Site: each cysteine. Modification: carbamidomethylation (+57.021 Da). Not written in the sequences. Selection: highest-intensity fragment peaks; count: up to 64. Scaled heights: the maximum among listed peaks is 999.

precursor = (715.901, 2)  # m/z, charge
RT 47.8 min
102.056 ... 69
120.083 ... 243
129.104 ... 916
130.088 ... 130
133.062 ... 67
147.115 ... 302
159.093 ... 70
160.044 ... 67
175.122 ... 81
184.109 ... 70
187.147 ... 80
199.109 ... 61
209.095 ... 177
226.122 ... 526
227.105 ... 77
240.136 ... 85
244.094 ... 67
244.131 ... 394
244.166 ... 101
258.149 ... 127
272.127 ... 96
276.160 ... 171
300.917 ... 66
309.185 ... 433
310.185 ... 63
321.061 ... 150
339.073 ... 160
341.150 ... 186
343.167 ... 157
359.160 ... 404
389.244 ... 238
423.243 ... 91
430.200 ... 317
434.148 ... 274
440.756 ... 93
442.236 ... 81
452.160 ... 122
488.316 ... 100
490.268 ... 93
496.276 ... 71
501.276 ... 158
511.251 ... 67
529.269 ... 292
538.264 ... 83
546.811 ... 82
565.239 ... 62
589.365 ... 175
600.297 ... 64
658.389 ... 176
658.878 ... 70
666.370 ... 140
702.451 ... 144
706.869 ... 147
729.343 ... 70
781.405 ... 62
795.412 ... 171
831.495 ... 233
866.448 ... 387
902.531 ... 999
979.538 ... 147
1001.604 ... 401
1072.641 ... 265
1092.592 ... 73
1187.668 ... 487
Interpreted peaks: y8 = 902.531, y1-H2O = 129.104, b2-H2O = 226.122, y11 = 1187.668, b3 = 359.160, y9 = 1001.604, b2 = 244.131, b4 = 430.200, y1 = 147.115, b5 = 529.269, y10 = 1072.641, y3 = 389.244, y7 = 831.495, b3-H2O = 341.150, y12++ = 658.389, y5 = 589.365, y2 = 276.160, a5 = 501.276, y6 = 702.451, y1-NH3 = 130.088, y2-H2O = 258.149, y4 = 488.316, b2-NH3 = 227.105, imm(E) = 102.056
Peptide matches:
#1 DKDAVAELTVLEK, very strong, 99%
Chemical formula: C62H107N15O23; Share of listed intensity explained: 61%; Bonds covered: 12 of 12; Organism: Carnobacterium divergens; Observed mass: 1429.787 Da; Residues whose order the peaks leave open: none

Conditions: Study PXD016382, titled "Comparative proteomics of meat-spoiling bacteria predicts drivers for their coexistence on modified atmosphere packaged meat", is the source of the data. Cleavage enzyme: trypsin. Note that the data were acquired on Q Exactive HF-X with HCD fragmentation.